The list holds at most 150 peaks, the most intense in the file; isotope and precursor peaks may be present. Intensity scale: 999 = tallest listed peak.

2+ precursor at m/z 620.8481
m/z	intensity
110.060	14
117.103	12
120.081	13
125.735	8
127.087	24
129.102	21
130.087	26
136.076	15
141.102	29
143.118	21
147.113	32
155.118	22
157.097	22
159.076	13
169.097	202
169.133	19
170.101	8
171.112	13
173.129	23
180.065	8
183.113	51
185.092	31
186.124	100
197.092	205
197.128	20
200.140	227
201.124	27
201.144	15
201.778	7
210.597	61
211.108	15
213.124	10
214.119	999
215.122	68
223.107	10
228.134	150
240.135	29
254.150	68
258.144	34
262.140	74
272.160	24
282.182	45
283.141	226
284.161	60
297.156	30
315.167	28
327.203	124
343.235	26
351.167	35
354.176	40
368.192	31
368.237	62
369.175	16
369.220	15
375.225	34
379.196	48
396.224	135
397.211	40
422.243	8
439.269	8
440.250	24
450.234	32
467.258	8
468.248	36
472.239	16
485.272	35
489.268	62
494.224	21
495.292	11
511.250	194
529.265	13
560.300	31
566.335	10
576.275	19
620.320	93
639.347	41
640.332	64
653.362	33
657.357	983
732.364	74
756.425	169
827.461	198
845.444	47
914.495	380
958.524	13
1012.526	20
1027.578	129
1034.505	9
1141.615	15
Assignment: VNLSAVPANIDK - firm
PTMs: none | Formula: C54H93N15O18 | Theoretical neutral mass: 1239.6823 Da | Bond coverage: 11 of 11 | Observed mass: 1239.682 Da
Explained peaks: 129.102 y1-H2O, 130.087 y1-NH3, 141.102 int PA-CO, 143.118 int AV-CO, 147.113 y1, 159.076 int SA, 169.097 int PA, 169.133 int VP-CO, 170.101 int PA M+1, 171.112 int AV, 173.129 int LS-CO, 183.113 int LS-H2O, 186.124 a2, 197.092 b2-NH3, 197.128 int VP, 200.140 int NL-CO, 201.124 int LS, 201.144 int NL-CO M+1, 214.119 b2, 215.122 b2 M+1, 228.134 int NL, 240.135 int SAV-H2O, 254.150 int LSA-H2O, 258.144 int SAV, 262.140 y2, 272.160 int LSA, 283.141 int PAN, 297.156 int NLS-H2O, 315.167 int NLS, 327.203 b3, 375.225 y3, 396.224 b4-H2O, 397.211 b4-NH3, 467.258 b5-H2O, 468.248 b5-NH3, 472.239 y4-NH3, 485.272 b5, 489.268 y4, 511.250 int PANID, 560.300 y5, 566.335 b6-H2O, 639.347 y6-H2O, 640.332 y6-NH3, 657.357 y6, 756.425 y7, 827.461 y8, 914.495 y9, 1027.578 y10, 1141.615 y11

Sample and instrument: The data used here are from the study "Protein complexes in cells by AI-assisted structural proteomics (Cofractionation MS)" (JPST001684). The origin of the sample is Bacillus subtilis subsp. subtilis str. 168. The sample: strain: 168. Proteolysis: trypsin. Spectra were acquired on Q Exactive.